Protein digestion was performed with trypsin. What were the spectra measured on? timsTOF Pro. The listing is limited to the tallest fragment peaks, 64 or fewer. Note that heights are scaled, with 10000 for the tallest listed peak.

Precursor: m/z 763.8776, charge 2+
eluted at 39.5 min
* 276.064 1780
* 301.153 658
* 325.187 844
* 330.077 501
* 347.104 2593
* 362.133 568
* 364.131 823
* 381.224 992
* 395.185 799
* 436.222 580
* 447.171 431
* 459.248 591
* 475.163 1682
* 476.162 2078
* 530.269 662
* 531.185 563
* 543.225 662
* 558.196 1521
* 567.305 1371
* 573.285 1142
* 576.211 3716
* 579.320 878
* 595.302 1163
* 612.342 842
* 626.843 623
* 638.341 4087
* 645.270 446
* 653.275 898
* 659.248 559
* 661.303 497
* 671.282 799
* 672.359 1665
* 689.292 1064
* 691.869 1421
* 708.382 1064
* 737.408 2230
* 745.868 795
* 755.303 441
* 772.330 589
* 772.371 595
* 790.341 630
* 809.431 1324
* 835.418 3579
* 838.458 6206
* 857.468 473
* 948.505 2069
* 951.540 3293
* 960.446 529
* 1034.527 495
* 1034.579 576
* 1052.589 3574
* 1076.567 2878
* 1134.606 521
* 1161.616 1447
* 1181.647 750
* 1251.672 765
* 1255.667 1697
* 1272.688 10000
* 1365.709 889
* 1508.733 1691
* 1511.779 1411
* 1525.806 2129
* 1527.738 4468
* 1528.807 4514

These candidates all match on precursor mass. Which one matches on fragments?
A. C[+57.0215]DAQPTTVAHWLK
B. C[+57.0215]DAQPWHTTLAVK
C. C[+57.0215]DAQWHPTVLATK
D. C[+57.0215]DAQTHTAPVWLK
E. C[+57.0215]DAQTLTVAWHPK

The answer is E.

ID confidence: 99%
Assigned peaks: 276.064 b2, 301.153 int. AQT, 347.104 b3, 381.224 y3, 395.185 int. AWH, 475.163 b4, 558.196 b5-H2O, 567.305 y4, 576.211 b5, 638.341 y5, 671.282 b6-H2O, 689.292 b6, 737.408 y6, 772.330 b7-H2O, 790.341 b7, 838.458 y7, 951.540 y8, 960.446 b9, 1034.579 y9-H2O, 1052.589 y9